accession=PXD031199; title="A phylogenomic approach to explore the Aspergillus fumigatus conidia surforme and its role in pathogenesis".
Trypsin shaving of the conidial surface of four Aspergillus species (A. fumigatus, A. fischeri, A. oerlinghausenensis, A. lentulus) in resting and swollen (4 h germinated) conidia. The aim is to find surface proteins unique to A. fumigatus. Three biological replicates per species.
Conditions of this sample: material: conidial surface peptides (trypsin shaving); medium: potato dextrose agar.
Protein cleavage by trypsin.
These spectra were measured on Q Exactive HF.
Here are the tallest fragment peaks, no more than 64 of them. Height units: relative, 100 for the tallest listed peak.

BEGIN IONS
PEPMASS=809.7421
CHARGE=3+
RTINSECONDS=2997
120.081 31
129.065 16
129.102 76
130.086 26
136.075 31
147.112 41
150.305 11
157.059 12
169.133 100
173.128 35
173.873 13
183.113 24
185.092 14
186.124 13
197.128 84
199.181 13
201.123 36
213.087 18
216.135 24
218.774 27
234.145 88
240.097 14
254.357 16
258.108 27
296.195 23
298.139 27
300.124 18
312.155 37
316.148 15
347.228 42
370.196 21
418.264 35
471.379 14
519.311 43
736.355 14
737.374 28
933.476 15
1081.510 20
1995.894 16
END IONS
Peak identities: y1+ +K at 147.112 | y2+ +S at 234.145 | y3+ +L at 347.228 | y4+ +A at 418.264 | y5+ +T at 519.311 | y7+ +SM at 737.374 | y11+ at 1081.510 | b2+ +IS at 201.123 | b3+ +D at 316.148 | y1-H2O+ at 129.102 | y1-NH3+ at 130.086 | y2-H2O+ at 216.135 | b2-H2O+ at 183.113 | b3-H2O+ at 298.139 | a2+ at 173.128 | internal GA at 129.065 | internal PV-CO at 169.133 | internal DP-CO at 185.092 | internal PV at 197.128 | internal DP at 213.087 | internal GAE-H2O at 240.097 | internal GAE at 258.108 | internal PVV at 296.195 | internal DPV at 312.155 | Imm-Y at 136.075
Possible sequences:
1) ISDPVVSYRETVGAESSMTALSK	strong, 90%
Modified residues: none | Formula: C103H171N27O38S | Error: +1.9 ppm | Matched intensity: 80% | Bond coverage: 9 of 22